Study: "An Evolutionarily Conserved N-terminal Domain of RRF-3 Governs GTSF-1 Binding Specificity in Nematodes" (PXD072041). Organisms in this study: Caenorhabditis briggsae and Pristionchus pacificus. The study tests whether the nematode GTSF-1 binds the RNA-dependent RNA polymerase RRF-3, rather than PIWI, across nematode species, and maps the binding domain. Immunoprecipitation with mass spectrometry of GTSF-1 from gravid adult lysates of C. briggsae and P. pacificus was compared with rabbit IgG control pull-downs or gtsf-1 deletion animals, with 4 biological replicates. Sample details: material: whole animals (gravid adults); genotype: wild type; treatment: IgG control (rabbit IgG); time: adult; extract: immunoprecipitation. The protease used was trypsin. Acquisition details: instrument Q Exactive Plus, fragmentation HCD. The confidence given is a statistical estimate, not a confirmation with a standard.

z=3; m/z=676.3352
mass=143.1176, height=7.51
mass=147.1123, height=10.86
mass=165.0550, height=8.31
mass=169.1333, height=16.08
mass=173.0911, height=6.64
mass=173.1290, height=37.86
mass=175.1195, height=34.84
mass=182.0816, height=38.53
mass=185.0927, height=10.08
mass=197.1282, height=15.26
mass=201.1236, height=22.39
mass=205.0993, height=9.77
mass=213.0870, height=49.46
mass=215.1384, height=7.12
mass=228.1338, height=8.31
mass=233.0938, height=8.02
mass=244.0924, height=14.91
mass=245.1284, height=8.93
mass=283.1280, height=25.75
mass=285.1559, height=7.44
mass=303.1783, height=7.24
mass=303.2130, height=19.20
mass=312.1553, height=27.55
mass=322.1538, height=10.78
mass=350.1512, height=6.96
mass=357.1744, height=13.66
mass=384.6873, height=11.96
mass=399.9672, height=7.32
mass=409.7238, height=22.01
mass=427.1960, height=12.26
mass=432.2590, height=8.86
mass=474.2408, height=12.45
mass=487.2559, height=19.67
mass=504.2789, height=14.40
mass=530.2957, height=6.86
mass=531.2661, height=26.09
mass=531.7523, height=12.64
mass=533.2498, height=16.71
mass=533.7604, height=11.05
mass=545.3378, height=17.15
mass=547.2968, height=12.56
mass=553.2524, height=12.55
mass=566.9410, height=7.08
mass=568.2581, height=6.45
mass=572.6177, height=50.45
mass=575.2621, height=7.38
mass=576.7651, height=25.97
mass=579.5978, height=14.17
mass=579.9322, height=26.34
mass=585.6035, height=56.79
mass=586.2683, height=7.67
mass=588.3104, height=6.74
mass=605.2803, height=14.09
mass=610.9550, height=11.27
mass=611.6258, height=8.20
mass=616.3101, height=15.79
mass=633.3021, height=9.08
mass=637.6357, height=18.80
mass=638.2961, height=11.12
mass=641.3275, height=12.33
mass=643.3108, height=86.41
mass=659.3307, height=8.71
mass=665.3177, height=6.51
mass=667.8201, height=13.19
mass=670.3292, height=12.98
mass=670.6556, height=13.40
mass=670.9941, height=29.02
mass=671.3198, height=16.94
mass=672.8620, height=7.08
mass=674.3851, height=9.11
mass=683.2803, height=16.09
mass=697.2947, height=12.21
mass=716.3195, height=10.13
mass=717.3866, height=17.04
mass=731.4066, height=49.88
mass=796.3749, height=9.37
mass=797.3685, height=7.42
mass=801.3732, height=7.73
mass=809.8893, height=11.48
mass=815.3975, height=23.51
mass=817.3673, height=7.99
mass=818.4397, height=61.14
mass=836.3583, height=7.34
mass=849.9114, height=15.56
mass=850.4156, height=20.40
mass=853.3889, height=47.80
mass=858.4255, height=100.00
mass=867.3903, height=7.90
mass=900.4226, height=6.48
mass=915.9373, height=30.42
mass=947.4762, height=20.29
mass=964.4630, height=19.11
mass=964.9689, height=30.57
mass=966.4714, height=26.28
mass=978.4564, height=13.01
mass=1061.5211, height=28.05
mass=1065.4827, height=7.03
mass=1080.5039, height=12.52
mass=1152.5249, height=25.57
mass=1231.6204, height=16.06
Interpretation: VPDPC[Carbamidomethyl]NIGLNESGEIEKR [firm]
Mods: carbamidomethylation on C5
Formula: C84H139N25O31S
Calculated mass: 2025.9790 Da
Precursor error: +2.4 ppm
Matched intensity: 58%
Protein: Diacylglycerol O-acyltransferase 1 (WBGene00118769, A0A2A6CGI2)
Organism: Pristionchus pacificus
Measured neutral mass: 2025.984 Da
Residues the ladder does not order: C5-N6
Fragment matches:
169.1333	a2
175.1195	y1
185.0927	int(PD-CO)
197.1282	b2
213.0870	int(PD)
228.1338	int(NI)
244.0924	int(NE)
285.1559	int(NIG)
303.2130	y2
312.1553	b3
357.1744	int(LNE)
409.7238	y7 2+
432.2590	y3
474.2408	y8 2+
531.2661	y9 2+
545.3378	y4
572.6177	y15 3+
616.3101	y11 2+
643.3108	y17 3+
670.3292	precursor-H2O 3+
670.6556	precursor-NH3 3+
670.9941	precursor-NH3 3+ 13C
672.8620	y12 2+
674.3851	y5
683.2803	b6
697.2947	int(PDPC[Carbamidomethyl]NI)
731.4066	y6
796.3749	b7
801.3732	y14-NH3 2+
809.8893	y14 2+
818.4397	y7
836.3583	b8-NH3
849.9114	y15-NH3 2+
850.4156	y15-NH3 2+ 13C
853.3889	b8
858.4255	y15 2+
915.9373	y16 2+
947.4762	y8
964.4630	y17 2+
964.9689	y17 2+ 13C
966.4714	b9
1061.5211	y9
1080.5039	b10
1231.6204	y11